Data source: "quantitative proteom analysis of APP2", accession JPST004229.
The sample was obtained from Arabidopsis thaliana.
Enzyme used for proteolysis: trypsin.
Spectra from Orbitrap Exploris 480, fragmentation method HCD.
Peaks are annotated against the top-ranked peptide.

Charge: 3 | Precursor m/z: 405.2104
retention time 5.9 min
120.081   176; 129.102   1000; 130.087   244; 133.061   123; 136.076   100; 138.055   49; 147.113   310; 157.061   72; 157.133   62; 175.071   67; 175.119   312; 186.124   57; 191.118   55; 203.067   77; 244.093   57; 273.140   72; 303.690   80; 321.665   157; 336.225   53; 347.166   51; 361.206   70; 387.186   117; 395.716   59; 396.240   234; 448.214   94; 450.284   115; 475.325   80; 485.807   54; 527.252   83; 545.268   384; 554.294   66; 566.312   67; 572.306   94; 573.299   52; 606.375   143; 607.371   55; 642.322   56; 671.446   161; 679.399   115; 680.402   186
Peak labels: 175.119 y1 +R | 347.166 y3 +GD | 448.214 y4 +T | 545.268 y5 +P | 273.140 y5²⁺ | 642.322 y6 +P | 321.665 y6²⁺ | 572.306 b6 | 554.294 b6-H2O
Best match: ASKPSTPPTGDR
Conf.: very likely, 90%
Modifications: none; Molecular formula: C50H84N16O19; Precursor mass error: -0.4 ppm; Bonds covered: 5 of 11; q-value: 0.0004; Observed mass: 1212.609 Da